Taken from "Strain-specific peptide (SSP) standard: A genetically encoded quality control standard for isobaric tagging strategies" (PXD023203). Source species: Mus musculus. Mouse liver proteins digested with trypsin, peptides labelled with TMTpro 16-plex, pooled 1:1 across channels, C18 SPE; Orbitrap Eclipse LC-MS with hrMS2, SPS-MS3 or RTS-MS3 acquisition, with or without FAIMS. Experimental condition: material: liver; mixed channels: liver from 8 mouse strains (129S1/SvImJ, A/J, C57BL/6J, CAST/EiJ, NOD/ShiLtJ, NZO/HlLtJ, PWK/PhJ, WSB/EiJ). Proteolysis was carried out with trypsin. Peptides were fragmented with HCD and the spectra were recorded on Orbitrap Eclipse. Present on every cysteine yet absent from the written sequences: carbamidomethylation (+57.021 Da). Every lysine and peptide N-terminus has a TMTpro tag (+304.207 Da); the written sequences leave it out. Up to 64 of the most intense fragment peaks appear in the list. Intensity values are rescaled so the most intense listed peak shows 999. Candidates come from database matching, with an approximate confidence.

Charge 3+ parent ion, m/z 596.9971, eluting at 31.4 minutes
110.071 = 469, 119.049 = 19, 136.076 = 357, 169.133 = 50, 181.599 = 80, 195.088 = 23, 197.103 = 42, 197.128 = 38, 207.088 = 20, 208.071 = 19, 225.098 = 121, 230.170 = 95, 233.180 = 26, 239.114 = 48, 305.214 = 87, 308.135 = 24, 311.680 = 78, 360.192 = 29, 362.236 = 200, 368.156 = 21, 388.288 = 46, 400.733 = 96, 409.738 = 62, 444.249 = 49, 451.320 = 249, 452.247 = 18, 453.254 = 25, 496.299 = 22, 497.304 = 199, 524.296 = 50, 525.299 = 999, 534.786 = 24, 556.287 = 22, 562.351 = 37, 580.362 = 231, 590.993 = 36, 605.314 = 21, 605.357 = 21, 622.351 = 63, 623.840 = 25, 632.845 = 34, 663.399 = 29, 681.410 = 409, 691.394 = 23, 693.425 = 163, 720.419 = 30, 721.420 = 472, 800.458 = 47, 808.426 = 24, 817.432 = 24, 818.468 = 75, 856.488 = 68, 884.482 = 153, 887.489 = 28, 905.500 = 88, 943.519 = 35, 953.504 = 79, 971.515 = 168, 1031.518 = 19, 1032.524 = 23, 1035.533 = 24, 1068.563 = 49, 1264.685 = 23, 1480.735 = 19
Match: GYPVYSHTEK (confidence 0.99)
PTMs: only the fixed ones; Formula: C70[13C]14H127N15[15N]4O23; Calculated mass: 1787.9703 Da; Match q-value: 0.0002; Organism: Mus musculus; Order taken from the database: none
Ion assignments:
110.071 Imm-H
136.076 Imm-Y
169.133 internal PV-CO
197.103 internal SH-CO
197.128 internal PV
207.088 internal SH-H2O
225.098 internal SH
239.114 internal HT
305.214 intact tag
360.192 internal YPV
362.236 b1
368.156 internal HTE
400.733 y4-H2O 2+
409.738 y4 2+
444.249 y5-H2O 2+
451.320 y1
453.254 y5 2+
497.304 a2
525.299 b2
534.786 y6 2+
562.351 y2-H2O
580.362 y2
590.993 parent-H2O 3+
605.314 b8 2+
622.351 b3
623.840 y8-H2O 2+
632.845 y8 2+
663.399 y3-H2O
681.410 y3
693.425 a4
721.420 b4
800.458 y4-H2O
818.468 y4
856.488 a5
884.482 b5
887.489 y5-H2O
905.500 y5
943.519 a6
953.504 b6-H2O
971.515 b6
1068.563 y6
1264.685 y8